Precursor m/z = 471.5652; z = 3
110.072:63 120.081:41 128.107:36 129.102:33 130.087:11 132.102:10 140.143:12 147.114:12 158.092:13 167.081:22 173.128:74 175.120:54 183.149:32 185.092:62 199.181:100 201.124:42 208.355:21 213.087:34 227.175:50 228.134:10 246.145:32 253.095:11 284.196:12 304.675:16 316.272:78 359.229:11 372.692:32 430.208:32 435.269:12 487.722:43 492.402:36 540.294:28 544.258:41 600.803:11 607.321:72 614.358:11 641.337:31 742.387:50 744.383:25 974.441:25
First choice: DPLLDDHGDFIR - 0.99
Modified residues: none
Calculated monoisotopic mass: 1411.6732 Da
Share of listed intensity explained: 54%
From protein: Unconventional myosin-VI (MYO6, Q9UM54)
Residues: 308-319
Species: Homo sapiens
Observed mass: 1411.674 Da
Identified fragments:
- H immonium, 110.072
- F immonium, 120.081
- y1-NH3, 158.092
- y1, 175.120
- a2, 185.092
- internal-LL-CO, 199.181
- b2, 213.087
- internal-LL, 227.175
- internal-DH, 253.095
- y6²⁺, 372.692
- y7²⁺, 430.208
- y3, 435.269
- y8²⁺, 487.722
- y9²⁺, 544.258
- y10²⁺, 600.803
- y5, 607.321
- y6, 744.383
- y8, 974.441

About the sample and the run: Sample origin: Homo sapiens. The digest was prepared with trypsin. Fragmentation by HCD; spectra measured on Q Exactive HF.